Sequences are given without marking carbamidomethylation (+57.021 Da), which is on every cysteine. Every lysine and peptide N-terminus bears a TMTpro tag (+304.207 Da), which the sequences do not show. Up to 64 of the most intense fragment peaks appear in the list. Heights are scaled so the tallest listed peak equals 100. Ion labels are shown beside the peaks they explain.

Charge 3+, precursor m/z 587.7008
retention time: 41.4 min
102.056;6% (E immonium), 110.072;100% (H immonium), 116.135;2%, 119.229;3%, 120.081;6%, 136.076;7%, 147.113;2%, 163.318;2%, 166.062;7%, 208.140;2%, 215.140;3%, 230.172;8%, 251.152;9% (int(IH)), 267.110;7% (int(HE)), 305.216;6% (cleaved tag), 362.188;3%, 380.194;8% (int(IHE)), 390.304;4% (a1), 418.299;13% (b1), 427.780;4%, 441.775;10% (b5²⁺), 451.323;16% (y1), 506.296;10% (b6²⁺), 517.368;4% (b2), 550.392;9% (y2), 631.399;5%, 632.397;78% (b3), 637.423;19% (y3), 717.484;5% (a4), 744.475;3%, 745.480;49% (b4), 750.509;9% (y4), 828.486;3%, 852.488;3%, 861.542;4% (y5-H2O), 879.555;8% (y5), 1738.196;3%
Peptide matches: {"IVDIHELSVK": 0.99}
PTMs: only the fixed ones
Elemental formula: C68[13C]14H139N15[15N]4O22
Calculated monoisotopic mass: 1760.0693 Da
Share of listed intensity explained: 85%
Cleavages seen: 9 of 9
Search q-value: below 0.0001

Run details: Species sampled: Mus musculus. Conditions of this sample: material: medial prefrontal cortex. Protein cleavage by trypsin. Spectra from Orbitrap Fusion Lumos.